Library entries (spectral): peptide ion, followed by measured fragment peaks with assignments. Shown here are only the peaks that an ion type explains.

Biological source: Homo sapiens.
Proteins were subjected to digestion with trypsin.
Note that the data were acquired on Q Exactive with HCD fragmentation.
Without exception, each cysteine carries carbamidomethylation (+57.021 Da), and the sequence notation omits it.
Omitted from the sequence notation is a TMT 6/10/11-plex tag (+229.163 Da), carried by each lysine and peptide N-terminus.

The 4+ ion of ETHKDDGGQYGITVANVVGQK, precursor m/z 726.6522
110.072 63 H immonium
136.076 136 Y immonium
173.129 73 internal-TV-28
186.088 75 internal-GQ
201.124 65 internal-TV
230.171 430 cleaved tag
285.156 76 internal-VAN
359.216 44 b1
376.276 452 y1
476.250 176 b9^3
487.311 51 y2-17
504.336 153 y2
530.603 90 b10^3
535.309 82 b5^2
549.612 292 b11^3
561.357 999 y3
587.309 62 b12^3
592.822 208 b6^2
620.988 143 b13^3
649.843 82 b8^2
660.426 672 y4
713.872 420 b9^2
759.498 64 y5
795.403 191 b10^2
823.914 687 b11^2
873.538 89 y6
880.459 275 b12^2
921.975 371 b13-18^2
930.978 167 b13^2
944.576 53 y7
971.507 51 b14-18^2
980.515 48 b14^2
1016.038 72 b15^2
1073.056 99 b16^2
Chance of being right: 99%